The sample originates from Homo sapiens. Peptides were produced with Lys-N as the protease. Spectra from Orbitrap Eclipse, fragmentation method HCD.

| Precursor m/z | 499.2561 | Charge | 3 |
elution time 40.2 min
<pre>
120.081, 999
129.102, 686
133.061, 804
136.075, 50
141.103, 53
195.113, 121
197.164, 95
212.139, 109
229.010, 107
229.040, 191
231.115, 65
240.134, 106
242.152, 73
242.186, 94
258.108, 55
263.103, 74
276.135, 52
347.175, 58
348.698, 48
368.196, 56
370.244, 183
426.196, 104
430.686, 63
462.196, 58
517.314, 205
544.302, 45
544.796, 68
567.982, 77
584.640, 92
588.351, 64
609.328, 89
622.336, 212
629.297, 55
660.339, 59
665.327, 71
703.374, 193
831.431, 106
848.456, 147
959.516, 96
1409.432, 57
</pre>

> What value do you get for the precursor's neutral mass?
It comes to 1494.746 Da, via (m/z − 1.00728) × 3.

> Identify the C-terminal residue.
N (asparagine).

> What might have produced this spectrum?
KIQFADQKQEFN
Conf.: firm, 99%

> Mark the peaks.
immonium F 120.081, y1 133.061, internal-IQ 242.152, b2 242.186, internal-QE 258.108, y2-NH3 263.103, internal-QF 276.135, b3 370.244, internal-QFAD 462.196, b4 517.314, b9^2 544.302, b5 588.351, y5 665.327, b6 703.374, b7 831.431, b8 959.516

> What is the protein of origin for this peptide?
Isoform 2 of Adenosylhomocysteinase 3 (AHCYL2, Q96HN2-2), residues 121 to 132.